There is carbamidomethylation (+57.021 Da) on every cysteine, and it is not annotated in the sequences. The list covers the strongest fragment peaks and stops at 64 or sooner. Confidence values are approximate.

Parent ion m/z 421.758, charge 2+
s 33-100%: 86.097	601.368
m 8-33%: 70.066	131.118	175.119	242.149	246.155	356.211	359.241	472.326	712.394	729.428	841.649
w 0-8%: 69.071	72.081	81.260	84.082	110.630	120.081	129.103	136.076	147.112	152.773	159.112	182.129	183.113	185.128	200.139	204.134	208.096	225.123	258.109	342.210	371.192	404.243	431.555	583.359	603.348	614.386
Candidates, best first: {"IQEIIAR": 0.99}
PTMs: none
Calculated mass: 841.5022 Da
Matched intensity: 74%
Cleavages seen: 6 of 6
Source protein: Coatomer subunit delta (BJF96_g4551, A0A2J8EXR8)
Location: 143-149
Annotated peaks: 175.12 (y1), 246.16 (y2), 359.24 (y3), 472.33 (y4), 601.37 (y5), 729.43 (y6), 242.15 (b2), 371.19 (b3), 342.21 (y3-NH3), 583.36 (y5-H2O), 712.39 (y6-NH3), 356.21 (y6-H2O++), 225.12 (b2-NH3), 185.13 (internal IA), 258.11 (internal QE), 86.10 (imm. L/I)

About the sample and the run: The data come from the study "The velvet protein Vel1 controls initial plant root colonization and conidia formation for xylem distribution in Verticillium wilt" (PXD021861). The analysed material came from Verticillium dahliae JR2. Sample details: strain: JR2; material: mycelium; medium: potato dextrose medium; time: 72 h growth; extract: GFP-Trap affinity pull-down. The protein sample was treated with trypsin for digestion. Mass spectrometer: Q Exactive HF. These are deconvoluted peaks, so an ion of higher charge, the precursor included, can appear at its 1+ m/z.